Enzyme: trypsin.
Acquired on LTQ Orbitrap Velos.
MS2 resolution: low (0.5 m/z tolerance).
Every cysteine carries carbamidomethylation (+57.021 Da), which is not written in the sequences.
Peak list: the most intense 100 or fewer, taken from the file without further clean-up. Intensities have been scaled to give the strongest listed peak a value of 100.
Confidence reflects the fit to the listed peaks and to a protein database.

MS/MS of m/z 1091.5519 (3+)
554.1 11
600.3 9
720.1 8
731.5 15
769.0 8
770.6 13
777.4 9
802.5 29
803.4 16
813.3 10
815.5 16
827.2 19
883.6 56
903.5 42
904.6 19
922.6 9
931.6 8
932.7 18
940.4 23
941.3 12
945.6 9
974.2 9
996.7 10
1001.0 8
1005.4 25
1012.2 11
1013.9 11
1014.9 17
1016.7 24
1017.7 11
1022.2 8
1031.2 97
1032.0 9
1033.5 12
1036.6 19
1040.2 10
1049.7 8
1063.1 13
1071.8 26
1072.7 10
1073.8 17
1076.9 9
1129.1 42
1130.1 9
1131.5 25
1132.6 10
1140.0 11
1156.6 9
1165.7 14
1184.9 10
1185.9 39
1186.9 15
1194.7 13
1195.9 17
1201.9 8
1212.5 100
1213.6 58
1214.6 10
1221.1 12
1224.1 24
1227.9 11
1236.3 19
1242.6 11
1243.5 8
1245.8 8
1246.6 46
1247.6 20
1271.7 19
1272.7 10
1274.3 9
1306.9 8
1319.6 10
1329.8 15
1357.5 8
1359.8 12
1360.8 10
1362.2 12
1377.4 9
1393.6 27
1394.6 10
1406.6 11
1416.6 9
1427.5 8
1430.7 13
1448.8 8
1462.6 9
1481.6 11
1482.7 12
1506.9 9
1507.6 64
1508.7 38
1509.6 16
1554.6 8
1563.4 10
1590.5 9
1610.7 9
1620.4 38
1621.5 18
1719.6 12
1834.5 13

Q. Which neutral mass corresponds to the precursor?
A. Mass (neutral) 3271.634 Da, computed as (m/z − 1.00728) × 3.

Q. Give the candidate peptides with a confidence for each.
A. {"KKEPVGEDESIPEDVLNFDDLTADTLAALK": "99%"}

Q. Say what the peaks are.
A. 731.5 y7; 802.5 y8 +A; 903.5 y9 +T; 1016.7 y10 +L; 1131.5 y11 +D; 1246.6 y12 +D; 1393.6 y13 +F; 1507.6 y14 +N; 1031.2 y19^2+; 1195.9 y22^2+ +ESI; 1212.5 b11; 720.1 b13^2+ +PE; 777.4 b14^2+ +D; 827.2 b15^2+ +V; 940.4 b17^2+ +LN; 1013.9 b18^2+ +F; 1129.1 b20^2+ +DD; 1185.9 b21^2+ +L; 1236.3 b22^2+ +T; 1271.7 b23^2+ +A; 883.6 b16^2+ or b8; 803.4 y8 M+1; 904.6 y9 M+1; 1017.7 y10 M+1; 1132.6 y11 M+1; 1213.6 b11 M+1; 1247.6 y12 M+1; 1394.6 y13 M+1

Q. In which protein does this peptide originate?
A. Serine--tRNA ligase, cytoplasmic (Sars1, Q6P799), residues 70 to 99.